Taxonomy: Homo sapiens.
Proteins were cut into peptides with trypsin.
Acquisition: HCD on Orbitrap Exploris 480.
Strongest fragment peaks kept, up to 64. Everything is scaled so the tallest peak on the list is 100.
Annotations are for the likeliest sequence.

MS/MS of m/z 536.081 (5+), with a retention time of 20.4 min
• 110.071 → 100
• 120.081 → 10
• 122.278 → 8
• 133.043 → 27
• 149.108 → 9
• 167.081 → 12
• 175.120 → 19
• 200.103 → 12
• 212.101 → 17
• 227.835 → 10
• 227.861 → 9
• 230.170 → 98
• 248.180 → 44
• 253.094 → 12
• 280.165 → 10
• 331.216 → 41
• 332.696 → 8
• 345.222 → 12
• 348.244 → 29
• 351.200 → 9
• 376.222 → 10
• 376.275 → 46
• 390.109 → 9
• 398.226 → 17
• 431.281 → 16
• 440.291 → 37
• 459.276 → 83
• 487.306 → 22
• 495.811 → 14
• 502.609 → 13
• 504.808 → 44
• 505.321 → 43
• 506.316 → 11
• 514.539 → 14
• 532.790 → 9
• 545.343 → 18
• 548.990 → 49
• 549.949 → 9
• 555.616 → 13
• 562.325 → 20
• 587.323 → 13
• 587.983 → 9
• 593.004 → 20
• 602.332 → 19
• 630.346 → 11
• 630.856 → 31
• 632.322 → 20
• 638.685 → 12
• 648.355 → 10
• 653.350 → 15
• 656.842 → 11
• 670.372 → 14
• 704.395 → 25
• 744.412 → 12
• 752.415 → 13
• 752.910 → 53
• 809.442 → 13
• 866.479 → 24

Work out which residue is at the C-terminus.
Arginine, i.e. R.

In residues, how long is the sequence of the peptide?
Length: 18 residues.

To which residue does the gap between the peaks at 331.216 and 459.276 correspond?
That is a gap of 128.060, so it matches glutamine (Q) (residue mass 128.059).

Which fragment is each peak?
110.071 imm(H), 120.081 imm(F), 133.043 imm(C(cam)), 175.120 y1, 212.101 internal PN, 230.170 cleaved tag, 253.094 internal HD, 331.216 b1, 390.109 internal DNC(cam), 431.281 a2, 440.291 y5 2+, 459.276 b2, 504.808 y6 2+, 555.616 y11 3+, 562.325 y7 2+, 630.856 y8 2+, 653.350 b4-NH3, 670.372 b4, 704.395 y9 2+, 744.412 y10-NH3 2+, 752.910 y10 2+

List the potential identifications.
(tmt)-TQPNLDNC(cam)PFHDQ(deam)PHLK(tmt)R
Match probability: 98%
Not ruled out: none found

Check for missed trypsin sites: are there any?
The count is 1, after K17.

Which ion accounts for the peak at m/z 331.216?
At m/z 331.216 the ion is b1, which denotes the first residue (T), charge 1+.

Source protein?
Cystatin-C (CST3, P01034), residues 102 to 119.